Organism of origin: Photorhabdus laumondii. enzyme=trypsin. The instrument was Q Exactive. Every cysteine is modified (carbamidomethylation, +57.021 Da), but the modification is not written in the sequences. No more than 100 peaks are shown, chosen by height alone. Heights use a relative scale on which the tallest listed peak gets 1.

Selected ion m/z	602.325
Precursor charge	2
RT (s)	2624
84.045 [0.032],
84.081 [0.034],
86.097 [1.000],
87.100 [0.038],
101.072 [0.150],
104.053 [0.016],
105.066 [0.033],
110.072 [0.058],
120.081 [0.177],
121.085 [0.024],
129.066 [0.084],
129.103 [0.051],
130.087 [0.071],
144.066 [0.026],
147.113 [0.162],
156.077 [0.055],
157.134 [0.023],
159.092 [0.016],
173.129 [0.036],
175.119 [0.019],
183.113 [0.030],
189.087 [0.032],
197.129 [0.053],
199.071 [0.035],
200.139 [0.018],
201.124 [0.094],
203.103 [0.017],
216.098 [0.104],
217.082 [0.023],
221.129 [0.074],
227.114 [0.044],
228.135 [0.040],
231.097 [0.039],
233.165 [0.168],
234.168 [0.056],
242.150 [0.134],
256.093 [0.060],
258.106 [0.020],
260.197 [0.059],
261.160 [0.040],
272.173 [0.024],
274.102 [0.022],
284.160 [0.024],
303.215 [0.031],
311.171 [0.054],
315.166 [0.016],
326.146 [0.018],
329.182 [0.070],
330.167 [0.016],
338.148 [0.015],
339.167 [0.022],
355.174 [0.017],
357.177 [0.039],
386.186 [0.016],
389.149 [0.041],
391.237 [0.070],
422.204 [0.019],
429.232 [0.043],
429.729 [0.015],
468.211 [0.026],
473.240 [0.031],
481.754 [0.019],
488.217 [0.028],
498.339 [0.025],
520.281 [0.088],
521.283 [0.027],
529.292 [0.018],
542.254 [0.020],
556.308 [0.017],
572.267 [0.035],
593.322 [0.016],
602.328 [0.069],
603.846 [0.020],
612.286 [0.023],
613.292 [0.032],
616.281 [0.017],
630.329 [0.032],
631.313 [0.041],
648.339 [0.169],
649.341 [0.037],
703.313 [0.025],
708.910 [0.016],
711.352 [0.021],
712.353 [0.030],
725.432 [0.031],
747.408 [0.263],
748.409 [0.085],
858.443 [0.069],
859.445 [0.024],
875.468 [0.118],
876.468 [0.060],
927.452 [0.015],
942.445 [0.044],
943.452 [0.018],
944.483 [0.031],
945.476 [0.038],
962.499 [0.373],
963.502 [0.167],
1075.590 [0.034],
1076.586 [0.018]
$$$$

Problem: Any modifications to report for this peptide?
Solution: No reportable modification.

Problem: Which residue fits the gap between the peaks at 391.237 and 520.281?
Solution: For a gap of 129.044, the match is glutamate (E), with residue mass 129.043.

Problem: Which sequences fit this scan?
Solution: {"GALSQVQEMIK": "very strong"}

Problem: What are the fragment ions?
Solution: Imm-E-H2O = 84.045 | Imm-K-NH3 = 84.081 | Imm-L/I = 86.097 | Imm-L/I+i = 87.100 | a2 = 101.072 | Imm-M = 104.053 | b2 = 129.066 | y1-H2O = 129.103 | y1-NH3 = 130.087 | y1 = 147.113 | internal LS-CO = 173.129 | internal LS-H2O = 183.113 | internal QV-CO = 200.139 | internal LS = 201.124 | internal SQ = 216.098 | internal QV = 228.135 | b3 = 242.150 | internal QE = 258.106 | y2 = 260.197 | b4-H2O = 311.171 | internal SQV = 315.166 | b4 = 329.182 | internal VQE-H2O = 339.167 | internal VQE = 357.177 | internal QEM = 389.149 | y3 = 391.237 | y7-H2O^2 = 429.232 | y7-H2O^2+i = 429.729 | y8-NH3^2 = 473.240 | y8^2 = 481.754 | internal VQEM = 488.217 | y4 = 520.281 | y4+i = 521.283 | y9-H2O^2 = 529.292 | b6 = 556.308 | precursor-H2O^2 = 593.322 | precursor^2 = 602.328 | y5-H2O = 630.329 | y5-NH3 = 631.313 | y5 = 648.339 | y5+i = 649.341 | y6 = 747.408 | y6+i = 748.409 | y7-NH3 = 858.443 | y7-NH3+i = 859.445 | y7 = 875.468 | y7+i = 876.468 | y8-NH3 = 945.476 | y8 = 962.499 | y8+i = 963.502 | y9 = 1075.590 | y9+i = 1076.586